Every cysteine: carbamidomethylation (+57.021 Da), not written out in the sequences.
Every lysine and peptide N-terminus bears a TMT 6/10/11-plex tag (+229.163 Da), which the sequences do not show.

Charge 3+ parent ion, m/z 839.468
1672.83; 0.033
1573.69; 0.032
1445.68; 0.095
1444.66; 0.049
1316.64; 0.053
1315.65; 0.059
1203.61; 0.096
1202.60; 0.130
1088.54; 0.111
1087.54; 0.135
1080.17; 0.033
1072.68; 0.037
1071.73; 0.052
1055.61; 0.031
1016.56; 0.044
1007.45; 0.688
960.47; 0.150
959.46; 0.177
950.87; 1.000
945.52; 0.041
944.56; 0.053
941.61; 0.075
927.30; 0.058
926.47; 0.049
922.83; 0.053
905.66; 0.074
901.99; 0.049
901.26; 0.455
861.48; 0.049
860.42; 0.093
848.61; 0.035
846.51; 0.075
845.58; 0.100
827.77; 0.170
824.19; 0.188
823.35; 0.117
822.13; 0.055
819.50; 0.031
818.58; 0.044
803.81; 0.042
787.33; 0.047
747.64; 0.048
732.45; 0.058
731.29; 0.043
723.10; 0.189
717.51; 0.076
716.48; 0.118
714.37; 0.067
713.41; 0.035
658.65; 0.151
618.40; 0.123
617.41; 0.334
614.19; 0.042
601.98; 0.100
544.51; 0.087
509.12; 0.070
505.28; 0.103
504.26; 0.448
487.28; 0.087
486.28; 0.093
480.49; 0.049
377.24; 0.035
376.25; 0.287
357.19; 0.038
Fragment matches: y(1) (376.25), y(1) M+1 (377.24), y(2)-H2O (486.28), y(2) (504.26), y(2) M+1 (505.28), b(9) 2+ (544.51), b(10) 2+ (601.98), y(3) (617.41), y(3) M+1 (618.40), b(11) 2+ (658.65), b(5)-H2O (713.41), y(4) (716.48), b(12) 2+ (723.10), b(5) (731.29), y(5) (845.58), b(6) (860.42), b(6) M+1 (861.48), b(15) 2+ (901.26), y(6)-H2O (926.47), y(6) (944.56), y(6) M+1 (945.52), b(16) 2+ (950.87), b(7) (959.46), b(17) 2+ (1007.45), b(8) (1016.56), y(7)-NH3 (1055.61), b(9) (1087.54), b(9) M+1 (1088.54), b(10) (1202.60), b(10) M+1 (1203.61), b(11) (1315.65), b(11) M+1 (1316.64), b(12) (1444.66)
Peptide: ALTSEEVGADLEQVEVLQK
Assignment confidence: near certain, 99%
Lower-ranked matches: none
Molecular formula: C104[13C]8H188N24[15N]2O38 | Explained intensity: 73% | Bonds covered: 14 of 18 | Species: Homo sapiens | Cleavage: one end was not made by the enzyme | Order taken from the database: A1-E5

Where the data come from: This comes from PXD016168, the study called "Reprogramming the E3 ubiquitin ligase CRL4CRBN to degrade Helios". The sample originates from Homo sapiens. Sample details: run type: fraction series; strain: Jurkat; material: cells; health: T-cell acute lymphoblastic leukemia cell line; time: 4 hours; tmt channels: vehicle (DMSO) x3, ALV1 1 µM, ALV2 1 µM; fraction: 5. The proteins underwent trypsin digestion. Recorded with CID fragmentation (instrument: Orbitrap Fusion Lumos). Fragment tolerance: 0.5 m/z.